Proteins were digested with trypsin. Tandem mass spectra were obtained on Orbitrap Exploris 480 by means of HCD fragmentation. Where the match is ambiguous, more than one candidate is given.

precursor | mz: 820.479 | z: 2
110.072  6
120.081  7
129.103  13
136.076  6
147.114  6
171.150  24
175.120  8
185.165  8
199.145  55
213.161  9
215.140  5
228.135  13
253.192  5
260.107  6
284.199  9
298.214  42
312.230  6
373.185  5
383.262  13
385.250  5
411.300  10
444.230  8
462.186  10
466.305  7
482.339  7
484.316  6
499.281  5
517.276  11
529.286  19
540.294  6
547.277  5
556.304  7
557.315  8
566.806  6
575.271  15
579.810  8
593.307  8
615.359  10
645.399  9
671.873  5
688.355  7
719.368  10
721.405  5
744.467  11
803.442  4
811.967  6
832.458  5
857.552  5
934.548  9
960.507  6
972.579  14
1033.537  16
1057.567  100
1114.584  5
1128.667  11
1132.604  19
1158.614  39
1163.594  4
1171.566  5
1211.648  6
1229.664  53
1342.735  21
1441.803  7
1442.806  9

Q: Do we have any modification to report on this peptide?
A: None to report.

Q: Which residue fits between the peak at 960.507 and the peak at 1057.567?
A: The distance between the peaks is 97.060, which fits the residue mass of proline (P), 97.053.

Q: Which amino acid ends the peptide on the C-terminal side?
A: Arginine, written R.

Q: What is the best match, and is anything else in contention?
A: VVVLATPQLYHMLR, 0.99

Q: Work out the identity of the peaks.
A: {"175.120": "y1", "556.304": "y4", "719.368": "y5", "832.458": "y6", "960.507": "y7", "1057.567": "y8", "529.286": "y8^2", "1158.614": "y9", "579.810": "y9^2", "1342.735": "y11", "671.873": "y11^2", "1441.803": "y12", "721.405": "y12^2", "199.145": "b2", "298.214": "b3", "411.300": "b4", "482.339": "b5", "1211.648": "y10-18", "171.150": "a2", "811.967": "precursor-17^2", "185.165": "VL-28 internal", "213.161": "VL internal", "284.199": "VLA internal", "312.230": "VVL internal", "110.072": "Imm-H", "136.076": "Imm-Y", "1442.806": "y12 isotope"}
Looks chimeric with: VQVEHPITEVVTGVDIVKEQIK, 3+, precursor 820.80. Ions: y1 147.114, b2 228.135, b5 593.307, y5 645.399, y6 744.467, b7 803.442, y7 857.552, y8 972.579, b9 1033.537, y10 1128.667, b10 1132.604